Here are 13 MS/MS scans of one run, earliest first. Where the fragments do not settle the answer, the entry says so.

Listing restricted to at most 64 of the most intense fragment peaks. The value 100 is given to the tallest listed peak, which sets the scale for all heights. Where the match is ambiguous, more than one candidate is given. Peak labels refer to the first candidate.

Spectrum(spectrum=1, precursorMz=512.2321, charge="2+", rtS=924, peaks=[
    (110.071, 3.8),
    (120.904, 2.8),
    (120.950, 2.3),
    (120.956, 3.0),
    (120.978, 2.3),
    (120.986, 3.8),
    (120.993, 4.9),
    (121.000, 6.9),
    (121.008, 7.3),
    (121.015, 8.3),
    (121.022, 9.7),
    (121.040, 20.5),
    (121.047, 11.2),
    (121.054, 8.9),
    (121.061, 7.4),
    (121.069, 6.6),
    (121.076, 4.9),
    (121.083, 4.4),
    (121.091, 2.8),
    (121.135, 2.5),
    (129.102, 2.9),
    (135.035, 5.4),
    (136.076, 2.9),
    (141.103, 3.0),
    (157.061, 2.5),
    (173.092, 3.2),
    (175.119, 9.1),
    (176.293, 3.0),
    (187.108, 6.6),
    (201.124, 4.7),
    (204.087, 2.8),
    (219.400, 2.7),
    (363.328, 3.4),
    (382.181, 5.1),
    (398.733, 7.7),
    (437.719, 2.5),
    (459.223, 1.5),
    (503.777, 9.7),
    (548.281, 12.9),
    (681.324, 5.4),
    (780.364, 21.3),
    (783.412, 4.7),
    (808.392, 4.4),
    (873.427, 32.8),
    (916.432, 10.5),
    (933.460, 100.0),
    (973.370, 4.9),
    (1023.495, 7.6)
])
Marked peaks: no ion series assigned
Proposed sequence: none found
Observed mass: 1022.450 Da

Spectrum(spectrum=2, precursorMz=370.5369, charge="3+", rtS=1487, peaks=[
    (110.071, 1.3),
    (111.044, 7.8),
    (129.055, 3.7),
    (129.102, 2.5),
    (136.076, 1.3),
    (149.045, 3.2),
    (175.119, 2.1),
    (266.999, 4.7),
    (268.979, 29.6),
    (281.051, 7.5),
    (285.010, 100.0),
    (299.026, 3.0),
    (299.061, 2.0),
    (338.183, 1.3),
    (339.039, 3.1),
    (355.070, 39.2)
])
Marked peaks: no ion series assigned
Proposed sequence: no reliable match
Observed mass: 1108.589 Da

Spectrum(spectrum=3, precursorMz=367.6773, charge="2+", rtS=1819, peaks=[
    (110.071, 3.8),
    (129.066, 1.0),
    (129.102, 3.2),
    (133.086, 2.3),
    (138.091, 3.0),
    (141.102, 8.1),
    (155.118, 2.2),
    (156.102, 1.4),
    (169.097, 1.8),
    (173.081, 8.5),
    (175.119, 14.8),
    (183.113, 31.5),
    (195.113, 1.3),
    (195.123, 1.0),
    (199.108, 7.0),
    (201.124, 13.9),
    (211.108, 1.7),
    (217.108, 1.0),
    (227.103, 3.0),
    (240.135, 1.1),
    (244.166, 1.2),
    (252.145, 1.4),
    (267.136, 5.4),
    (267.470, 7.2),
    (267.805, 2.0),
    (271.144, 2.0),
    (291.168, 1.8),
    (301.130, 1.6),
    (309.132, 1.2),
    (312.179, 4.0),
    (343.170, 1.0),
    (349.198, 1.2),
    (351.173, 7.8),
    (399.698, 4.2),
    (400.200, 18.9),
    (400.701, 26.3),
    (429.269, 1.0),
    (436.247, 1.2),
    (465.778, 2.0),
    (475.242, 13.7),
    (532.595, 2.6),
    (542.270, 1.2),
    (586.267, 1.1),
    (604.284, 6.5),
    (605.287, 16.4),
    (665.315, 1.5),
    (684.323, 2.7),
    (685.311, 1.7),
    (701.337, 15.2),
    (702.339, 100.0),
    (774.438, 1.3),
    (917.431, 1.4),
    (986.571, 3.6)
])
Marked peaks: no ion series assigned
Proposed sequence: none found
Observed mass: 733.340 Da

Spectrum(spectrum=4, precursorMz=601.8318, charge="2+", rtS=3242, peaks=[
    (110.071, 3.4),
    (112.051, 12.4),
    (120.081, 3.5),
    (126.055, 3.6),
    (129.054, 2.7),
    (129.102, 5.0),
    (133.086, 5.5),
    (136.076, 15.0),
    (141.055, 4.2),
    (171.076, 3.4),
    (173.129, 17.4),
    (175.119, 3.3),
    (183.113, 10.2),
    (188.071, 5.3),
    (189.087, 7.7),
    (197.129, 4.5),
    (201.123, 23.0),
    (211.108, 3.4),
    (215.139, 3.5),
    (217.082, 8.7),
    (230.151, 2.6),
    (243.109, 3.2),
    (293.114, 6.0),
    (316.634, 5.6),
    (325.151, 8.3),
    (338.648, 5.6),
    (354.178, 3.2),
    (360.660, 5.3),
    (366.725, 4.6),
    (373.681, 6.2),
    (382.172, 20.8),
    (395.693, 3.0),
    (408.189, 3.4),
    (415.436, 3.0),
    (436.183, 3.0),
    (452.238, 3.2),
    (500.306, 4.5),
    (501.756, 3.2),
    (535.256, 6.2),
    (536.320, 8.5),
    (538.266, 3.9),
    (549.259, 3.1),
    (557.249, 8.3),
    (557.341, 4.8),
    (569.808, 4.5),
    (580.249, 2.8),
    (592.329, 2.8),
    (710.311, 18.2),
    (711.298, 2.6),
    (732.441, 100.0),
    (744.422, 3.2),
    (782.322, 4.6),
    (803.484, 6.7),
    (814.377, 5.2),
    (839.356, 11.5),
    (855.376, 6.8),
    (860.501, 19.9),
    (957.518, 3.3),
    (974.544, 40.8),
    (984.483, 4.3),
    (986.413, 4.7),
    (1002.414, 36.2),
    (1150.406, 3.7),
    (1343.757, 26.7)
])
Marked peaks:
| m/z | ion |
|---|---|
| 136.076 | imm Y |
| 175.119 | y1 |
| 197.129 | internal-PV |
| 201.123 | a2 |
| 211.108 | b2-H2O |
| 243.109 | internal-NGA |
| 325.151 | b3-H2O |
| 366.725 | y6²⁺ |
| 382.172 | b4-H2O |
| 536.320 | y4 |
| 732.441 | y6 |
| 803.484 | y7 |
| 860.501 | y8 |
| 957.518 | y9-NH3 |
| 974.544 | y9 |
Proposed sequence: EVNGAPVYVVR
Reliability: 98%
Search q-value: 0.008
Species: Homo sapiens
Observed mass: 1201.649 Da
Order taken from the database: E1-V2, P6-V7, Y8-V10

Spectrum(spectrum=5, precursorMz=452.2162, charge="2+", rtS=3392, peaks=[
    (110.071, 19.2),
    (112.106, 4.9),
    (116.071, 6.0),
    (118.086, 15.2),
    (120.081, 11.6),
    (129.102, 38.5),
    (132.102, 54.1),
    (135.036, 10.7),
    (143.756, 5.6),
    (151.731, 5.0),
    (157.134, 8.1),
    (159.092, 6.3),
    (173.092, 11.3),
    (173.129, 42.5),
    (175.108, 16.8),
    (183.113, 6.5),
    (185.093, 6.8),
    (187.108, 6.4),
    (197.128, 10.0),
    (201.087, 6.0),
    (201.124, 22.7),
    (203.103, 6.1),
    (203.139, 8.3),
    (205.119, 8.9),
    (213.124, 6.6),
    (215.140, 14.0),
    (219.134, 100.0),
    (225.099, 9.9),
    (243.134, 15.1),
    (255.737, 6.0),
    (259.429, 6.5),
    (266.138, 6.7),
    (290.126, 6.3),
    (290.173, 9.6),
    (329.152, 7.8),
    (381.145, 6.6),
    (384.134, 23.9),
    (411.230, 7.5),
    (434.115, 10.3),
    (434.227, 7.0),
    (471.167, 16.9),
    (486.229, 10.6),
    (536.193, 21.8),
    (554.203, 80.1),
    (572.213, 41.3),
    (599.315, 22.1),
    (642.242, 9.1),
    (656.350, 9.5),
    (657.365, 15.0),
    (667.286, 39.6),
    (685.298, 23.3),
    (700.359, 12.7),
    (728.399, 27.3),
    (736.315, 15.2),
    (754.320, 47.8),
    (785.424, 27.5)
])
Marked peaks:
| m/z | ion |
|---|---|
| 110.071 | imm H |
| 132.102 | y1 |
| 197.128 | internal-TI-H2O |
| 201.124 | y2-H2O |
| 215.140 | internal-TI |
| 219.134 | y2 |
| 225.099 | internal-HS |
| 384.134 | b3 |
| 471.167 | b4 |
| 554.203 | b5-H2O |
| 572.213 | b5 |
| 667.286 | b6-H2O |
| 685.298 | b6 |
| 754.320 | b7-H2O |
Proposed sequence: MDHSTISL
Reliability: 95%
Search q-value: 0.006
Species: Homo sapiens
Observed mass: 902.418 Da
Order taken from the database: M1-H3

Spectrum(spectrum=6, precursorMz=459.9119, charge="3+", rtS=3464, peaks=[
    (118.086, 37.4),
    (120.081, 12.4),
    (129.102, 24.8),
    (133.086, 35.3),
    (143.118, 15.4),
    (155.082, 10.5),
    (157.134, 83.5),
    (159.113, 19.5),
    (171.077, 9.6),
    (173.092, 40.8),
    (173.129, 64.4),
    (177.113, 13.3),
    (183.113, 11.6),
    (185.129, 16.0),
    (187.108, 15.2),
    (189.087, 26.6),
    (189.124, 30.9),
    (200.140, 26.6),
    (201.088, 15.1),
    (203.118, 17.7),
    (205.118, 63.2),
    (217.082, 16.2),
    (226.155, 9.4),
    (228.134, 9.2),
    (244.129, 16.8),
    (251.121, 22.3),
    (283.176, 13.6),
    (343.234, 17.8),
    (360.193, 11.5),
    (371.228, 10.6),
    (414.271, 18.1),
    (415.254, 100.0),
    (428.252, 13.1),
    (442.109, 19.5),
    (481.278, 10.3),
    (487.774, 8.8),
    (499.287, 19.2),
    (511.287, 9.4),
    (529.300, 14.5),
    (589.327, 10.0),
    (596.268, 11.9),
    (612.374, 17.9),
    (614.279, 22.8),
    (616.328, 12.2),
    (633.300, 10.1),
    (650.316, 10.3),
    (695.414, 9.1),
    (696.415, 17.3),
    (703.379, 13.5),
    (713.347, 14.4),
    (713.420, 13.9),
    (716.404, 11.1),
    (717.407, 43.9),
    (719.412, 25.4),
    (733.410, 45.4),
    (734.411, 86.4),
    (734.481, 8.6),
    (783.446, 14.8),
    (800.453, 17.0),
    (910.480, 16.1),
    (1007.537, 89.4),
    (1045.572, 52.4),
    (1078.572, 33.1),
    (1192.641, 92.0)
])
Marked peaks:
| m/z | ion |
|---|---|
| 173.092 | a2 |
| 201.088 | b2 |
| 589.327 | y10²⁺ |
| 910.480 | y7 |
| 1007.537 | y8 |
| 1078.572 | y9 |
Proposed sequence: AEVAPMLKAREY
Reliability: 60%
Observed mass: 1376.714 Da

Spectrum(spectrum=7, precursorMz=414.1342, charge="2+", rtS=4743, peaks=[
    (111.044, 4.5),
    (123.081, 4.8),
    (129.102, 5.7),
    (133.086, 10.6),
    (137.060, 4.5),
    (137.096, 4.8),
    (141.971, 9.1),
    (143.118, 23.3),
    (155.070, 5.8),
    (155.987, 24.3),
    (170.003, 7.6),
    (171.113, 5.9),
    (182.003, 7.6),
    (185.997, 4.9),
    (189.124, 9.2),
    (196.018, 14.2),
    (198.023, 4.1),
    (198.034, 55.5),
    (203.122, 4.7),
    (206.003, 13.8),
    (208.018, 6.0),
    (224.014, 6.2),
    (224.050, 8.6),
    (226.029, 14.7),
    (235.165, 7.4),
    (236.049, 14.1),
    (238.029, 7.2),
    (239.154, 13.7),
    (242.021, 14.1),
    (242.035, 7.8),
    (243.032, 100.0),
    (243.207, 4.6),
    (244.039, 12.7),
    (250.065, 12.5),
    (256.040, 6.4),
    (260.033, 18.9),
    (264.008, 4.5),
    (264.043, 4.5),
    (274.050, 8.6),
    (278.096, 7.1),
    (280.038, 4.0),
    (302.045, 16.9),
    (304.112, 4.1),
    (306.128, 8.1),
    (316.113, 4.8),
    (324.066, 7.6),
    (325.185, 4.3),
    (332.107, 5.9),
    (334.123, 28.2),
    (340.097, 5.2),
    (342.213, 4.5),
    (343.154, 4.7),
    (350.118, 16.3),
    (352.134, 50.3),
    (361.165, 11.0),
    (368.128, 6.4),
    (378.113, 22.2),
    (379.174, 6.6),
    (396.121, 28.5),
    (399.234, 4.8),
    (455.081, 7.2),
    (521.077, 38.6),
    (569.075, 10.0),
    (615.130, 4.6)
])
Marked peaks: no ion series assigned
Proposed sequence: no reliable match
Observed mass: 826.254 Da

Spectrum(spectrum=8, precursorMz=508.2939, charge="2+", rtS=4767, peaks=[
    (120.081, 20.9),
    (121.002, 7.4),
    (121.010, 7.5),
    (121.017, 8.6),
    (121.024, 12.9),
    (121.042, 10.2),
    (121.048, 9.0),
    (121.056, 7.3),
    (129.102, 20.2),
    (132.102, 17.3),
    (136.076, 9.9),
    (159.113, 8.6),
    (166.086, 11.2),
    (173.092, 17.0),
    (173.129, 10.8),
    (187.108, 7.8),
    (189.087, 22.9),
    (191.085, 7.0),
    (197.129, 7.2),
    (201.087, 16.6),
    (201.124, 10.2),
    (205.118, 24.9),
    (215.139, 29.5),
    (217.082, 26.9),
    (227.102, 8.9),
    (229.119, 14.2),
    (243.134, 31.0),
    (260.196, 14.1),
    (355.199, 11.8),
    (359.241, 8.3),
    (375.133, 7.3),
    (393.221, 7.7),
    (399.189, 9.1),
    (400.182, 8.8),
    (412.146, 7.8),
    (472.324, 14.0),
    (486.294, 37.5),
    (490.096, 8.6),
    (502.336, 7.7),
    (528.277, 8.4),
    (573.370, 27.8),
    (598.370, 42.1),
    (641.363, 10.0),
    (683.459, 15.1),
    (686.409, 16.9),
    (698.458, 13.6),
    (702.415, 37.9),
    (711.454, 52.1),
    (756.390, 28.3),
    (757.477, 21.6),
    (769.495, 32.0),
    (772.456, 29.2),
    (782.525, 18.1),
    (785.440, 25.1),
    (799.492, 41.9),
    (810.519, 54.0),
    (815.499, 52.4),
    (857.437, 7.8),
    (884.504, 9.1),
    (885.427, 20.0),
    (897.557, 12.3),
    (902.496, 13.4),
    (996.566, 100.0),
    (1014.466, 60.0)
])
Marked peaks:
| m/z | ion |
|---|---|
| 132.102 | y1 |
| 173.092 | a2 |
| 201.087 | b2 |
| 215.139 | y2-H2O |
| 502.336 | y4 |
| 573.370 | y5 |
| 702.415 | y6 |
| 815.499 | y7 |
Proposed sequence: AELEALRTL
Reliability: 98%
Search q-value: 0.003
Species: Homo sapiens
Observed mass: 1014.573 Da
Order taken from the database: A1-E2, L6-T8

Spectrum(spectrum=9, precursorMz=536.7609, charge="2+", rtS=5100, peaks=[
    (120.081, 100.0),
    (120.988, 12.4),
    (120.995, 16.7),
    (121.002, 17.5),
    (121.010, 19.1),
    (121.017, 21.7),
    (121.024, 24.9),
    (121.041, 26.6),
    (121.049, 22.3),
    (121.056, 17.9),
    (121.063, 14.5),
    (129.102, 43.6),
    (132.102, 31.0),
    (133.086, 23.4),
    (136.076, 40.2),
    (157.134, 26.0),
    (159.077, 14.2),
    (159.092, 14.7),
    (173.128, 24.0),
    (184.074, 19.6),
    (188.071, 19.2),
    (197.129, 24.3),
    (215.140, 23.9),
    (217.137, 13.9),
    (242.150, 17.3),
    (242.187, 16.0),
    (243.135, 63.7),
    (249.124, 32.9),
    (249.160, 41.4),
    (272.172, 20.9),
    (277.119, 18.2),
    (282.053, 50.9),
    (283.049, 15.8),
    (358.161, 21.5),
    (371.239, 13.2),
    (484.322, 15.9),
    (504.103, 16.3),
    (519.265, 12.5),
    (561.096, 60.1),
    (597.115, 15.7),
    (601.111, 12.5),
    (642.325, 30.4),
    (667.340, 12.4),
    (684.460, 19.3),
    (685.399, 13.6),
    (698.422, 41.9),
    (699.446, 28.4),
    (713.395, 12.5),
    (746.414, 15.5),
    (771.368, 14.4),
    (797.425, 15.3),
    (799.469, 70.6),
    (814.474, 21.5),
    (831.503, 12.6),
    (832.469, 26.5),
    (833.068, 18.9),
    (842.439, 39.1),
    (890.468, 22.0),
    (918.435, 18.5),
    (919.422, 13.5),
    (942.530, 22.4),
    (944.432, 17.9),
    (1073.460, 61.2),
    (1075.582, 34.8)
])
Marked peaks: no ion series assigned
Proposed sequence: no reliable match
Observed mass: 1071.507 Da

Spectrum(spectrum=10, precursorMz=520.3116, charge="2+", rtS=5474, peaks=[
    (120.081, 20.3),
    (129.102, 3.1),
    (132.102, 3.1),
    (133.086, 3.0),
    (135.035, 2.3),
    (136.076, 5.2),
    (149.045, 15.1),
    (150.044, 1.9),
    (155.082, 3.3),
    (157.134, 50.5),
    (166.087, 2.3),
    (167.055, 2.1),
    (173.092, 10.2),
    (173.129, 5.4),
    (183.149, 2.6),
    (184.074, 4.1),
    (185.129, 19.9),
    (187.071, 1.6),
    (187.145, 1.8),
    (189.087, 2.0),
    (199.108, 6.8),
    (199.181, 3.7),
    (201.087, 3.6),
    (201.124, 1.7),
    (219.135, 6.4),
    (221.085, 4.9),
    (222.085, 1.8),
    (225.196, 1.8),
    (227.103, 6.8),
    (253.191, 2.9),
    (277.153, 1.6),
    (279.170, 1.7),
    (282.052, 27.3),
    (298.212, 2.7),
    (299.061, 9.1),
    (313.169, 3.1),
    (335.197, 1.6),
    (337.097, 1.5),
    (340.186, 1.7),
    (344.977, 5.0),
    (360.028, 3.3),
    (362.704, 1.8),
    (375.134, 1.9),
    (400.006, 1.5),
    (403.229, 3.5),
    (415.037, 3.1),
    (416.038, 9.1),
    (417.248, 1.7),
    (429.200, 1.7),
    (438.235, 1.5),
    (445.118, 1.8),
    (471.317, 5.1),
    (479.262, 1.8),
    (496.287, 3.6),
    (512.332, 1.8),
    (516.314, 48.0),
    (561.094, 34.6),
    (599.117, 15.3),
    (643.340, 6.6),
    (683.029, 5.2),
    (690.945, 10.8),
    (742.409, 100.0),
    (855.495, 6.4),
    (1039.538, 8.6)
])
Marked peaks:
| m/z | ion |
|---|---|
| 157.134 | a2 |
| 185.129 | b2 |
| 199.108 | internal-PE-CO |
| 227.103 | internal-PE |
| 298.212 | b3 |
| 340.186 | internal-LPE |
| 362.704 | y6-H2O²⁺ |
| 403.229 | y3 |
| 496.287 | internal-PELR |
| 516.314 | y4 |
| 742.409 | y6 |
| 855.495 | y7 |
Proposed sequence: ALLPELREV
Reliability: 65%
Observed mass: 1038.609 Da

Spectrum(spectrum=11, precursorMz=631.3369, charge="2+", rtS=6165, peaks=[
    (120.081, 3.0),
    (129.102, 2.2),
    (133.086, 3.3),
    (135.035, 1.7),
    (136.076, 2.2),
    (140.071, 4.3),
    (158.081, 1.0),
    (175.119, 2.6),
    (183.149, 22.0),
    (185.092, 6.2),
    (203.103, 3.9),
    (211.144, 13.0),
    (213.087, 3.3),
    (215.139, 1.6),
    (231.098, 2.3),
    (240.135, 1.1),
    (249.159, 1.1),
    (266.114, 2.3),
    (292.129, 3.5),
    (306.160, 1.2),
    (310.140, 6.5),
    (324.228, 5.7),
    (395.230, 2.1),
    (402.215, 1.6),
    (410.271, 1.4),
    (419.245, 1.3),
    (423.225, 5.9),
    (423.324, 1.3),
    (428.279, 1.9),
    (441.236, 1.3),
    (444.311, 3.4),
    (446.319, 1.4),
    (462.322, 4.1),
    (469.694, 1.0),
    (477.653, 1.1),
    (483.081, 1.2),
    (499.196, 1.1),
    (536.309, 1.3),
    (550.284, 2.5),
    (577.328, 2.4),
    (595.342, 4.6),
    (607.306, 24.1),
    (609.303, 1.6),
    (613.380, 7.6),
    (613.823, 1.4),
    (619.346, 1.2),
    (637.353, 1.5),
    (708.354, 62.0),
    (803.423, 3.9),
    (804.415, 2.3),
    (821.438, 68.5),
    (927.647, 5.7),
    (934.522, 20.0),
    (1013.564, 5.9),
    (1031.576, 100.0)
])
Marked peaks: no ion series assigned
Proposed sequence: unassigned
Observed mass: 1260.659 Da

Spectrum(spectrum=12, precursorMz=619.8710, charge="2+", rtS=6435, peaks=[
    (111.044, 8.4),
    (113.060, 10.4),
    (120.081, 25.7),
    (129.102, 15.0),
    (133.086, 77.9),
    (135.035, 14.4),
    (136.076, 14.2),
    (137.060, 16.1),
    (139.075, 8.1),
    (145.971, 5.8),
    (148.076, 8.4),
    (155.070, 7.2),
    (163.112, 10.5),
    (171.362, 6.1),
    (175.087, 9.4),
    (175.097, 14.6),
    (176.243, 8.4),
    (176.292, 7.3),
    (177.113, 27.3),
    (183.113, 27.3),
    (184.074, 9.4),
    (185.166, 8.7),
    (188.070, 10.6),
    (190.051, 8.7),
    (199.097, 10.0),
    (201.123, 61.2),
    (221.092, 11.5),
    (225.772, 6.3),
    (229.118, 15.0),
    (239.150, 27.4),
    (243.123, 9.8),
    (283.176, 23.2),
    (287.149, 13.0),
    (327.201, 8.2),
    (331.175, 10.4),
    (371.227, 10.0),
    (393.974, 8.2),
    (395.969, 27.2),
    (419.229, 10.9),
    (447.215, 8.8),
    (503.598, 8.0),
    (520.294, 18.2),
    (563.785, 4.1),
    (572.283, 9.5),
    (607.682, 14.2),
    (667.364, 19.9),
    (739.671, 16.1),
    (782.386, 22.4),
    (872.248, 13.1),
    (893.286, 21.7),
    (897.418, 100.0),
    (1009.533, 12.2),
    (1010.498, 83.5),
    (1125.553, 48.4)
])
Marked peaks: no ion series assigned
Proposed sequence: not identified
Observed mass: 1237.727 Da
Seems to contain ions of: EVIDDFMTRL, charge 2, m/z 619.81; its peaks: b2 229.118, y4 520.294, y5 667.364, y6 782.386, y7 897.418, y8 1010.498

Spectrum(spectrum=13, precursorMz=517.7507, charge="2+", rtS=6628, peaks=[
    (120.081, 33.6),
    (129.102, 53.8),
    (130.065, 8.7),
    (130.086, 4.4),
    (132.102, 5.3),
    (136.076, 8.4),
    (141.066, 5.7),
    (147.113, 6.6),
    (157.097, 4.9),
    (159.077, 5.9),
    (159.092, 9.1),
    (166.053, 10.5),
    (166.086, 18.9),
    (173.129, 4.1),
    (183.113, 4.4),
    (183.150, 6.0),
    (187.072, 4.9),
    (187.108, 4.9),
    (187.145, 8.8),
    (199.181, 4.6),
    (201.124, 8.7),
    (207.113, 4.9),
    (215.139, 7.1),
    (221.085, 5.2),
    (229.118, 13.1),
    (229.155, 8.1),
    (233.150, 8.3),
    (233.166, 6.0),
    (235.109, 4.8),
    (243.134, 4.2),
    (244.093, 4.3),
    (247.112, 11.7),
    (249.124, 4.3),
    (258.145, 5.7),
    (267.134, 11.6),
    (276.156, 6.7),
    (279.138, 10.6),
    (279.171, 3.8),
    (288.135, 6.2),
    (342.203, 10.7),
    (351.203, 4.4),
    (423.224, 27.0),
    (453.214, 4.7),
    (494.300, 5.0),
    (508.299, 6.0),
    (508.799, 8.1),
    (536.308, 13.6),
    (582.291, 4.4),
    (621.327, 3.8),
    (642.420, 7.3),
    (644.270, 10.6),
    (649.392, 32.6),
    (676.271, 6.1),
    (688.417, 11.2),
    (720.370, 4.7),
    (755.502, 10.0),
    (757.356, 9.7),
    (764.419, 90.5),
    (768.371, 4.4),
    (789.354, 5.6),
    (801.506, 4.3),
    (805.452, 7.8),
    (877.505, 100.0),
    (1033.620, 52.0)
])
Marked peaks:
| m/z | ion |
|---|---|
| 120.081 | imm F |
| 159.077 | a2 |
| 159.092 | imm W |
| 166.086 | y1 |
| 187.072 | b2 |
| 249.124 | y2-H2O |
| 267.134 | y2 |
| 453.214 | y3 |
| 582.291 | b6 |
| 720.370 | y6 |
| 768.371 | b7 |
Proposed sequence: GEQGPIWTF
Reliability: 90%
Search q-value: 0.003
Species: Homo sapiens
Observed mass: 1033.487 Da
Order taken from the database: G1-E2, G4-I6
Probably mixed in: GVIDLIFEK, charge 2, m/z 517.30; its peaks: y1 147.113, b2 157.097, y2 276.156, y3 423.224, y4 536.308, y5 649.392, y6 764.419, y7 877.505

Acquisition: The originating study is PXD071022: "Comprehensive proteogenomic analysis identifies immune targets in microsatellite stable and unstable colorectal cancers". Origin (species): Homo sapiens. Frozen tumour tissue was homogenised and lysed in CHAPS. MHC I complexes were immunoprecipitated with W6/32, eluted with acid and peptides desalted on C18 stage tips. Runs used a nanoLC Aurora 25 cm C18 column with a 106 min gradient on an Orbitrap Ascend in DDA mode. The peptides under study were measured in the absence of a protease digestion step. Tandem mass spectra were obtained on Orbitrap Ascend.